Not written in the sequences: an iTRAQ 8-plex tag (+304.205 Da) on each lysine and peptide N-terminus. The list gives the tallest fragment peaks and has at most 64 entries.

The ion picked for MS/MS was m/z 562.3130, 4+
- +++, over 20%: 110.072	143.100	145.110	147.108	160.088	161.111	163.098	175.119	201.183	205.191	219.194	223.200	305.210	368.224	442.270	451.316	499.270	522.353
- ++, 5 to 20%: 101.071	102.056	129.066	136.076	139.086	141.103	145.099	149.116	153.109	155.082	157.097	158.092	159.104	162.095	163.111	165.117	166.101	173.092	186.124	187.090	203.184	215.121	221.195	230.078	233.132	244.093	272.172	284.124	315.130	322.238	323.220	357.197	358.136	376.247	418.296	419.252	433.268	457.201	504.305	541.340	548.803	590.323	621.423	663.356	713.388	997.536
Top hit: HVGDLGNVTAGADNVAK
Match confidence: firm
Precursor mass error: -2.1 ppm; Cleavages seen: 9 of 16; From protein: Superoxide dismutase [Cu-Zn] (A0A3Q1F2M8); Protein positions: 81-97; Species: Acanthochromis polyacanthus; Precursor neutral mass: 2245.223 Da; Order taken from the database: G3-D4, L5-N7, T9-G11, A12-N14
Interpreted peaks: 110.07 = imm H; 244.09 = int GAD; 305.21 = intact tag; 315.13 = int AGAD; 357.20 = b4^2; 358.14 = int GADN; 442.27 = b1; 451.32 = y1; 499.27 = b7^2; 522.35 = y2; 541.34 = b2; 548.80 = b8^2; 590.32 = b9-18^2; 621.42 = y3; 663.36 = b11^2; 713.39 = b4; 997.54 = b7

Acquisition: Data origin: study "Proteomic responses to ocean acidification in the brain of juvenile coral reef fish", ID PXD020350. Source organism: Acanthochromis polyacanthus. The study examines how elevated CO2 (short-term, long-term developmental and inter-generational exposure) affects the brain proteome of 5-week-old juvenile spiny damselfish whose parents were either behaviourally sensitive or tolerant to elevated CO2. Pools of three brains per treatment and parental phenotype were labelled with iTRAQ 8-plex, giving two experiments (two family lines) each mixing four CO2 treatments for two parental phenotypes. Recorded for this sample: material: whole brain; time: juvenile, 5 weeks old; extract: protein, tryptic peptides, SCX fractionated; mixed channels: control and elevated CO2 (short-term, long-term, inter-generational) for sensitive and tolerant parental phenotypes. Peptides were produced with trypsin as the protease. Acquisition was done on Q Exactive HF.